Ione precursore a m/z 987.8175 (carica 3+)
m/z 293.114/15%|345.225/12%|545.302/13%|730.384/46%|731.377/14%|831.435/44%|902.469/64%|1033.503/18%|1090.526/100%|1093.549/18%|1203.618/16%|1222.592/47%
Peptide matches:
1. GVADPTGADPLVEYEMLLGMATGQAEAVR [very likely, 90%]
Elemental formula: C127H205N33O44S2
Bond coverage: 10 of 28
Ions assigned:
293.114: int(EY)
345.225: y3
545.302: y5
730.384: y7
831.435: y8
902.469: y9
1033.503: y10
1090.526: y11
1093.549: b12
1203.618: y12
1222.592: b13

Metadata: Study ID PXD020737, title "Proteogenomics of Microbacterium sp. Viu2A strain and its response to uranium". The sample was obtained from Microbacterium sp. The sample: strain: Viu2A. Enzymatic digestion was performed using trypsin. Spectrometer: Q Exactive HF.